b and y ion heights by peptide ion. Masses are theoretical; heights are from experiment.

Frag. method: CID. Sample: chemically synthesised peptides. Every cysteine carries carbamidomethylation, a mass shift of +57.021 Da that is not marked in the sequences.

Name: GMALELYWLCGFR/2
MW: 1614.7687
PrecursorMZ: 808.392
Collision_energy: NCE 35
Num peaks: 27
260.106 3 b3
322.187 7 y2
373.190 4 b4
379.209 31 y3
419.705 30 y6 2+
501.237 1 y7 2+
502.233 10 b5
539.240 100 y4
557.779 1 y8 2+
615.317 28 b6
622.300 3 y9 2+
652.324 57 y5
678.842 8 y10 2+
714.361 9 y11 2+
778.380 52 b7
779.881 27 y12 2+
838.403 100 y6
964.460 43 b8
1001.466 94 y7
1077.544 61 b9
1114.550 41 y8
1237.574 34 b10
1243.593 27 y9
1294.596 8 b11
1356.677 3 y10
1427.714 1 y11
1441.664 22 b12

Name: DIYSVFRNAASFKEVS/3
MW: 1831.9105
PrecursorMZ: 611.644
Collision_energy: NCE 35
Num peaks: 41
205.118 1 y2
229.118 10 b2
231.632 1 y4 2+
305.166 1 y5 2+
334.161 1 y3
348.682 2 y6 2+
384.200 2 y7 2+
392.182 5 b3
419.719 1 y8 2+
441.229 4 b7 2+
462.256 7 y4
476.740 2 y9 2+
479.214 4 b4
569.288 24 b10 2+
578.282 4 b5
609.324 1 y5
612.804 1 b11 2+
628.325 34 y11 2+
677.859 13 y12 2+
686.338 2 b12 2+
696.356 55 y6
721.375 24 y13 2+
725.350 2 b6
750.386 9 b13 2+
767.393 27 y7
802.907 85 y14 2+
814.907 33 b14 2+
838.430 3 y8
859.449 1 y15 2+
864.441 100 b15 2+
881.452 3 b7
952.473 5 y9
995.495 2 b8
1066.532 3 b9
1108.575 1 y10
1137.569 3 b10
1224.601 1 b11
1255.643 1 y11
1354.711 1 y12
1371.669 2 b12
1628.807 1 b14

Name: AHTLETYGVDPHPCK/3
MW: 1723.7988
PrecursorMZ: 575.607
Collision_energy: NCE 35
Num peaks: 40
209.103 13 b2
212.121 1 b4 2+
271.131 6 y4 2+
307.143 3 y2
310.151 5 b3
319.658 100 y5 2+
327.166 1 b6 2+
377.171 10 y6 2+
404.196 49 y3
408.698 1 b7 2+
423.235 2 b4
426.705 6 y7 2+
437.209 3 b8 2+
455.216 13 y8 2+
486.743 3 b9 2+
536.748 10 y9 2+
541.255 6 y4
544.256 5 b10 2+
552.278 17 b5
587.271 4 y10 2+
592.783 1 b11 2+
638.308 43 y5
653.325 16 b6
661.312 17 b12 2+
708.335 17 y12 2+
709.839 3 b13 2+
753.335 20 y6
758.859 75 y13 2+
789.854 9 b14 2+
816.389 7 b7
827.388 1 y14 2+
852.403 3 y7
873.410 14 b8
909.425 12 y8
972.479 4 b9
1072.488 2 y9
1087.505 24 b10
1173.536 1 y10
1184.558 1 b11
1302.578 1 y11

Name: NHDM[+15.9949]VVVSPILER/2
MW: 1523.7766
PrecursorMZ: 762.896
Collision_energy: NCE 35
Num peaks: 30
252.109 13 b2
304.162 3 y2
367.136 9 b3
406.192 4 b7 2+
407.245 3 y7 2+
417.246 8 y3
498.234 4 b9 2+
506.314 3 y9 2+
514.171 16 b4
530.330 5 y4
611.318 7 b11 2+
613.240 39 b5
627.382 66 y5
637.345 2 y11 2+
675.840 6 b12 2+
705.874 30 y12 2+
712.308 45 b6
714.414 100 y6
811.377 44 b7
813.483 77 y7
898.409 14 b8
912.551 88 y8
995.461 2 b9
1011.620 44 y9
1108.546 4 b10
1158.655 31 y10
1221.630 5 b11
1273.682 55 y11
1350.672 9 b12
1410.741 1 y12

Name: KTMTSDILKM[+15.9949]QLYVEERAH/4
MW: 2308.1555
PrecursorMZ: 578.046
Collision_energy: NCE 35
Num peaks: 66
171.424 1 y4 3+
181.099 1 b3 2+
192.111 1 y3 2+
214.438 1 y5 3+
227.114 2 y2
230.150 2 b2
247.461 3 y6 3+
256.632 3 y4 2+
275.139 1 b5 2+
321.154 3 y5 2+
332.652 1 b6 2+
339.510 2 y8 3+
340.192 1 b9 3+
361.190 2 b3
370.688 13 y6 2+
382.196 2 y9 3+
383.215 6 y3
389.194 4 b7 2+
389.203 4 b10 3+
431.208 5 y10 3+
452.220 9 y7 2+
462.238 1 b4
469.584 10 b12 3+
473.906 6 y11 3+
508.762 6 y8 2+
509.784 7 b9 2+
511.601 4 y12 3+
512.258 20 y4
523.939 6 b13 3+
549.270 44 b5
549.296 44 y13 3+
556.961 5 b14 3+
572.791 1 y9 2+
583.301 5 b10 2+
587.638 1 y14 3+
641.300 56 y5
642.990 5 b16 3+
646.309 16 y10 2+
647.331 45 b11 2+
650.331 13 y16 3+
664.297 16 b6
694.012 30 y17 3+
695.024 32 b17 3+
703.873 52 b12 2+
710.356 14 y11 2+
718.703 22 b18 3+
727.694 100 y18 3+
740.369 43 y6
766.898 9 y12 2+
777.381 13 b7
785.404 27 b13 2+
823.440 3 y13 2+
880.954 1 y14 2+
890.465 13 b8
899.460 4 b15 2+
903.432 19 y7
924.470 4 y15 2+
963.981 3 b16 2+
974.993 11 y16 2+
1016.516 1 y8
1018.560 3 b9
1040.514 1 y17 2+
1144.575 1 y9
1165.596 1 b10
1291.610 1 y10
1406.738 1 b12

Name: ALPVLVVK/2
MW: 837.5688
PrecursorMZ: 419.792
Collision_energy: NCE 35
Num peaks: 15
147.113 1 y1
185.128 14 b2
246.181 1 y2
282.181 1 b3
327.731 100 y6 2+
345.250 1 y3
381.250 1 b4
384.273 1 y7 2+
458.334 1 y4
494.334 1 b5
557.402 1 y5
593.402 1 b6
654.455 52 y6
692.471 1 b7
767.539 1 y7

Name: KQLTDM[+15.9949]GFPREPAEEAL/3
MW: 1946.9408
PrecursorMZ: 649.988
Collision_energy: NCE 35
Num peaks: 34
203.139 3 y2
236.150 1 b4 2+
257.161 1 b2
332.182 2 y3
367.181 1 b6 2+
370.245 1 b3
461.224 2 y4
469.226 8 b8 2+
471.293 1 b4
506.259 2 y9 2+
517.752 1 b9 2+
532.261 1 y5
579.793 1 y10 2+
586.320 2 b5
595.803 2 b10 2+
608.304 2 y11 2+
629.314 5 y6
660.324 3 b11 2+
708.851 1 b12 2+
733.355 1 b6
739.335 1 y13 2+
744.369 8 b13 2+
758.357 1 y7
789.859 1 y14 2+
790.376 1 b7
808.891 22 b14 2+
846.401 1 y15 2+
873.412 87 b15 2+
908.930 100 b16 2+
914.458 1 y8
937.445 2 b8
1011.511 4 y9
1034.498 1 b9
1215.600 1 y11

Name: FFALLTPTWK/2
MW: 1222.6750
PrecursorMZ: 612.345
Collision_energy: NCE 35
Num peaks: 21
295.144 36 b2
316.674 1 y5 2+
333.192 3 y2
366.181 44 b3
373.216 1 y6 2+
429.758 1 y7 2+
434.240 5 y3
465.276 1 y8 2+
479.265 35 b4
531.293 50 y4
538.811 2 y9 2+
592.349 53 b5
632.340 100 y5
693.397 27 b6
745.424 87 y6
790.450 1 b7
858.508 35 y7
891.497 1 b8
929.545 78 y8
1076.614 2 y9
1077.577 4 b9

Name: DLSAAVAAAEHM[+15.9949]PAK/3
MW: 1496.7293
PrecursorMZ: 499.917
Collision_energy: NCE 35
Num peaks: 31
147.113 1 y1
158.105 1 y3 2+
218.150 1 y2
229.118 14 b2
300.152 1 y5 2+
315.203 1 y3
316.150 3 b3
364.673 1 y6 2+
387.187 2 b4
400.192 2 y7 2+
435.711 2 y8 2+
458.225 3 b5
471.229 9 y9 2+
520.763 10 y10 2+
556.282 15 y11 2+
557.293 4 b6
591.800 23 y12 2+
592.274 23 b12 2+
599.297 2 y5
635.316 100 y13 2+
640.801 2 b13 2+
676.319 3 b14 2+
691.858 1 y14 2+
699.367 2 b8
728.340 1 y6
770.404 1 b9
799.377 1 y7
870.414 1 y8
899.447 1 b10
941.451 1 y9
1036.506 1 b11

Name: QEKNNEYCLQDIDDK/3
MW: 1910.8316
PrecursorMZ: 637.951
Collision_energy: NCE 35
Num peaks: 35
189.087 1 y3 2+
258.108 4 b2
262.140 52 y2
303.142 1 y5 2+
367.172 6 y6 2+
372.170 10 b6 2+
377.167 33 y3
386.203 1 b3
423.714 14 y7 2+
453.701 37 b7 2+
490.251 37 y4
500.246 4 b4
503.729 39 y8 2+
533.717 26 b8 2+
585.261 39 y9 2+
590.259 29 b9 2+
605.278 89 y5
614.289 5 b5
654.288 12 b10 2+
711.801 8 b11 2+
733.336 99 y6
743.332 17 b6
763.825 2 y12 2+
768.343 12 b12 2+
825.857 35 b13 2+
827.872 27 y13 2+
846.420 100 y7
883.370 16 b14 2+
892.394 5 y14 2+
906.395 12 b7
1006.451 77 y8
1066.426 3 b8
1169.514 18 y9
1179.510 3 b9
1298.557 1 y10

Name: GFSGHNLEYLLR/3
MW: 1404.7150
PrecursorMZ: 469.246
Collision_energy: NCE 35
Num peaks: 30
175.119 1 y1
201.147 1 y3 2+
205.097 8 b2
282.679 9 y4 2+
288.203 8 y2
292.129 1 b3
300.630 1 b6 2+
347.200 1 y5 2+
349.151 1 b4
357.172 3 b7 2+
401.287 12 y3
403.742 4 y6 2+
421.693 16 b8 2+
460.764 1 y7 2+
486.210 1 b5
503.225 4 b9 2+
529.293 1 y8 2+
557.804 7 y9 2+
559.767 5 b10 2+
564.350 32 y4
600.253 1 b6
601.320 100 y10 2+
616.309 1 b11 2+
693.393 5 y5
713.337 1 b7
806.477 1 y6
842.379 3 b8
920.520 1 y7
1005.442 1 b9
1118.526 1 b10